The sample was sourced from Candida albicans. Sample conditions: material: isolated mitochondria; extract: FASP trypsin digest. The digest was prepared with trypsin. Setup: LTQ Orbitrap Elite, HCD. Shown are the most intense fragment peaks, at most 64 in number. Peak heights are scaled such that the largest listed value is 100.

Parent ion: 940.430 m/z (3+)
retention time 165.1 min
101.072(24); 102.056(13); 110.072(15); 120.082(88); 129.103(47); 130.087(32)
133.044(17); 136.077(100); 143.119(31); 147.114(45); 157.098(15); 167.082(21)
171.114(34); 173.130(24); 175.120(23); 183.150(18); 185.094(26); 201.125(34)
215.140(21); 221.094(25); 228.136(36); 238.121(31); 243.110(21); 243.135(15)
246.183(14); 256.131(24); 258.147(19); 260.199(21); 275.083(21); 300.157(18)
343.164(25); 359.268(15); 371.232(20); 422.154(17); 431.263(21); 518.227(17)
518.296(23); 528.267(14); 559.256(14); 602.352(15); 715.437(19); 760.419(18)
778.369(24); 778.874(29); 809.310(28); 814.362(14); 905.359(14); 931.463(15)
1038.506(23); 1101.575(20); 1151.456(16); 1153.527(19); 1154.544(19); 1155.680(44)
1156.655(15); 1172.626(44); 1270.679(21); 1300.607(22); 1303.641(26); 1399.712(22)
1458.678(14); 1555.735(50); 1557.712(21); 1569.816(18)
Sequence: C[+57.0215]NFC[+57.0215]NLLNDIPSAFDYDEISGQVK
Est. probability: 0.99
Chemical formula: C122H183N31O42S2
Theoretical neutral mass: 2818.2578 Da
Bonds covered: 14 of 23
Protein match: Protein transport protein SEC24 (SEC24, Q5AQ76)
Location: 253-276
Taxon: Candida albicans
Observed mass: 2818.268 Da
Order not fixed by the main ion series: C1-N2, C4-L6, L7-D9, S12-A13, Y16-D17, E18-I19, G21-Q22
Fragment matches: 101.072 = Imm-Q | 102.056 = Imm-E | 120.082 = Imm-F | 129.103 = y(1)-H2O | 130.087 = y(1)-NH3 | 133.044 = a(1) | 136.077 = Imm-Y | 147.114 = y(1) | 238.121 = int PSA-H2O | 246.183 = y(2) | 256.131 = int PSA | 258.147 = int ISG | 275.083 = b(2) | 343.164 = int LND | 422.154 = b(3) | 431.263 = y(4) | 518.227 = int PSAFD | 518.296 = y(5) | 760.419 = y(7) | 778.369 = y(14)++ | 778.874 = y(14)++ 13C | 809.310 = b(6) | 905.359 = b(7)-NH3 | 1038.506 = y(9) | 1151.456 = b(9) | 1153.527 = y(10) | 1300.607 = y(11) | 1458.678 = y(13) | 1555.735 = y(14)
Probably mixed in: YGLNQMAEEQENLVLK, 2+, precursor 939.97. Ions: 221.094 = b(2) | 260.199 = y(2) | 359.268 = y(3) | 715.437 = y(6) | 1101.575 = y(9) | 1172.626 = y(10)